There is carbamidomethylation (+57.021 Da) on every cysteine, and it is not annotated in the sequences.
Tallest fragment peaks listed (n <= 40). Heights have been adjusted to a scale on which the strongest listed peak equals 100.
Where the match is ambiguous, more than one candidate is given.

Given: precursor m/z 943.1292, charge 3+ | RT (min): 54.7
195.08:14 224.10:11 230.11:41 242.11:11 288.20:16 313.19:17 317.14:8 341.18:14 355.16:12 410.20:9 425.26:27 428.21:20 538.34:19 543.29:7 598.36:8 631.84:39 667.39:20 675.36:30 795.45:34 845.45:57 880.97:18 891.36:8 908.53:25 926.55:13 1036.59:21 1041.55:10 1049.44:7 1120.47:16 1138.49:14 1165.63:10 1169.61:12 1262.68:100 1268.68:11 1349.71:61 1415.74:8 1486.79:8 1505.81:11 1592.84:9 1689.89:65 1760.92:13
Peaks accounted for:
y2 288.20
y3 425.26
y4 538.34
y5 667.39
y6 795.45
y7 908.53
y8 1036.59
y9 1165.63
y10 1262.68
y10(2+) 631.84
y11 1349.71
y11(2+) 675.36
y13 1505.81
y14 1592.84
y15 1689.89
y15(2+) 845.45
y16 1760.92
y16(2+) 880.97
b2 230.11
b3 317.14
b11 1138.49
b10-18 1049.44
b11-18 1120.47
int(PSG-18) 224.10
int(PSG) 242.11
int(TAAP) 341.18
int(PEQ) 355.16
int(PSGVS) 428.21
Suggested sequence: TQSGTCLM(ox)TAAPSGVSPEQLQELHLR
Posterior probability: 99%
Next best: nothing close
Mods: oxidation on M8; Intensity explained: 85%; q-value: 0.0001; Order not fixed by the main ion series: T1-Q2, G4-A10, G14-V15, L25-R26

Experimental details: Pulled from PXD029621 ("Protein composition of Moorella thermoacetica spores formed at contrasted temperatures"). The sample analysed here came from Moorella thermoacetica ATCC 39073. The digest was prepared with trypsin. Measured on Exactive Plus (HCD).